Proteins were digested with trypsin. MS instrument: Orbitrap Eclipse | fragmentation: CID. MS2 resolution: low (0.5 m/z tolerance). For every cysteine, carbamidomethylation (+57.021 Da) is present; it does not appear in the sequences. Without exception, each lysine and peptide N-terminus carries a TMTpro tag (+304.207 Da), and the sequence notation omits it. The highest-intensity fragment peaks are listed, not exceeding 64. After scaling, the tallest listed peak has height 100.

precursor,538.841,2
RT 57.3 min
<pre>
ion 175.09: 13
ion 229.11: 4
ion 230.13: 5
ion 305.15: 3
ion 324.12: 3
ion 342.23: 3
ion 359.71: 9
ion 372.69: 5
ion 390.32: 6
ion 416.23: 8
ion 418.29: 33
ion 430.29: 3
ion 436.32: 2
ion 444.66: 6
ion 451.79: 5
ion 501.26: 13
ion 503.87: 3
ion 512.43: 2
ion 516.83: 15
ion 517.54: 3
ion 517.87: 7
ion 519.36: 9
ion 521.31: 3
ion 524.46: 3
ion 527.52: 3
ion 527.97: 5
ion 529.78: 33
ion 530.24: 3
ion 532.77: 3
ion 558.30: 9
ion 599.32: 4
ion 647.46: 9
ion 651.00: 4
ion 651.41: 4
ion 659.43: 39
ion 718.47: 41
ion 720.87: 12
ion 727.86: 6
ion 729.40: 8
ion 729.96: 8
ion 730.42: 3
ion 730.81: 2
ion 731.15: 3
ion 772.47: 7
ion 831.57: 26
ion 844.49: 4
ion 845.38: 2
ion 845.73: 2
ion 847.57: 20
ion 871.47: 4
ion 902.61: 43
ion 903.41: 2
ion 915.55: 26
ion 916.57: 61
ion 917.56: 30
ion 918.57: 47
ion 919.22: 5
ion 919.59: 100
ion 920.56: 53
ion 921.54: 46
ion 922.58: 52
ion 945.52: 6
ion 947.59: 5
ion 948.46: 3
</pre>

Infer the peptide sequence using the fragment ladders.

With m/z 538.841 and charge 2+, the precursor has a neutral mass of 1075.667 Da.

y-ion series, C-terminus onward, starting at 19.018 (water plus a proton):
y1 175.09: +156.07 = R
y 430.29: +255.20 = possibly R + V (order not shown)
y 659.43: +229.14 = possibly D + N, or Q + T (order not shown)
End of the y ladder to MH+: 417.24 = L/I with the terminal +304.21

b series, read from the N-terminus, beginning at a proton (1.007):
b1 418.29: +417.28 = L/I with the terminal +304.21
b2 519.36: +101.07 = T
b 647.46: +128.10 = possibly Q, or A + G (order not shown)
b 718.47: +71.01 = A
b 831.57: +113.10 = L/I
b 902.61: +71.04 = A
From the last b ion up to MH+ less water: 156.05 = R

The steps fix LT<gap 128.10>ALAR, where a mass stands for residues that they leave open. Mass does not tell L from I, so L stands for either.

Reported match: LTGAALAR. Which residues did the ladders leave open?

128.10 = GA (calculated 128.059)
Whole peptide: calculated 1075.667 Da, measured 1075.667.

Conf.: probable, 95%
Peak labels: y(1) = 175.09 | y(4) = 430.29 | y(7) = 659.43 | b(1) = 418.29 | b(2) = 519.36 | b(4) = 647.46 | b(5) = 718.47 | b(6) = 831.57 | b(7) = 902.61 | y(2)-NH3 = 229.11 | y(3)-NH3 = 342.23 | a(1) = 390.32 | y(5) or b(2)-H2O = 501.26 | y(6) or b(3)-H2O = 558.30 | precursor-H2O^2 = 529.78